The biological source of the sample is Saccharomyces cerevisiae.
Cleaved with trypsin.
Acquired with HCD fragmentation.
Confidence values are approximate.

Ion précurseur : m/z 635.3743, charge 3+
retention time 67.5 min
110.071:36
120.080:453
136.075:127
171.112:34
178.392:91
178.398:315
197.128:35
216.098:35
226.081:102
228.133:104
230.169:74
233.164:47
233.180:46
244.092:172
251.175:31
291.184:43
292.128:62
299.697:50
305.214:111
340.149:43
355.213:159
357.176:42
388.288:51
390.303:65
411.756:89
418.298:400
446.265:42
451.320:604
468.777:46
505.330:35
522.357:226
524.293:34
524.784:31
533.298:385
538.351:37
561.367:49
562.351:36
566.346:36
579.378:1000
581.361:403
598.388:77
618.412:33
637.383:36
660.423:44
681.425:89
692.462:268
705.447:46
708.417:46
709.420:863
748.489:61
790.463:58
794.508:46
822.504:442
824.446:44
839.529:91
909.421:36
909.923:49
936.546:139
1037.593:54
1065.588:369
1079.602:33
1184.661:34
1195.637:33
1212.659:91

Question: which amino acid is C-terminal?
Lysine, written K.

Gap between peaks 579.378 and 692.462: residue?
The gap amounts to 113.084; the matching residue is leucine or isoleucine (L/I) at residue mass 113.084.

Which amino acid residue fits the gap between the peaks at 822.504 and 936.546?
Difference 114.042, in line with asparagine (N) (residue mass 114.043).

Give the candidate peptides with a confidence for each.
(tmtpro)-LYQLNEFLGAK(tmtpro) (99%)

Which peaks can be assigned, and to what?
120.080 immonium F
136.075 immonium Y
171.112 LG internal
216.098 NE-CO internal
226.081 NE-H2O internal
228.133 LN internal
244.092 NE internal
292.128 YQ internal
305.214 cleaved tag
357.176 LNE internal
390.303 a_1
411.756 y_5-NH3^2
418.298 b_1
451.320 y_1
505.330 y_2-NH3
522.357 y_2
533.298 y_7-NH3^2
561.367 y_3-H2O
562.351 y_3-NH3
579.378 y_3
581.361 b_2
681.425 a_3
692.462 y_4
709.420 b_3
794.508 a_4
822.504 b_4
839.529 y_5
936.546 b_5
1037.593 a_6
1065.588 b_6
1184.661 a_7
1195.637 b_7-NH3
1212.659 b_7